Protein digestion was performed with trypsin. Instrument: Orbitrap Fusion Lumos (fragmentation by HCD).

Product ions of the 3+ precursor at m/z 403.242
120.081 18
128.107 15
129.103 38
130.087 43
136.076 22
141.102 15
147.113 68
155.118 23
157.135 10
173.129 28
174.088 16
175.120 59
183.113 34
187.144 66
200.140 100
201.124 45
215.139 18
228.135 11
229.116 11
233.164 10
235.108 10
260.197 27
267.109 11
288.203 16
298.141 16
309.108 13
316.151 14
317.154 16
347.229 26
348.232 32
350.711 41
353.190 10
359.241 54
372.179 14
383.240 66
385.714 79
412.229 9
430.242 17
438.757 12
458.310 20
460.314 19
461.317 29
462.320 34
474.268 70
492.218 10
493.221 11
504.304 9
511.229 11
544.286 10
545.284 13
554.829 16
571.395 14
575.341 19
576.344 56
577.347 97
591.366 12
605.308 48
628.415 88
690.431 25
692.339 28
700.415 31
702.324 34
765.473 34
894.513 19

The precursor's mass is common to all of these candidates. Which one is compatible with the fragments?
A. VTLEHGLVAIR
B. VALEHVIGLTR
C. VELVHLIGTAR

VTLEHGLVAIR (A). Ion types: b and y; matched: 12 for A, 2 for B and 3 for C.

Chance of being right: 99%
Identified fragments: a_2 at 173.129; y_1 at 175.120; b_2-18 at 183.113; b_2 at 201.124; y_2 at 288.203; y_3 at 359.241; y_7^2+ at 383.240; y_8-18^2+ at 438.757; y_4 at 458.310; y_9^2+ at 504.304; y_10^2+ at 554.829; y_5 at 571.395; y_6 at 628.415; y_7 at 765.473; y_8 at 894.513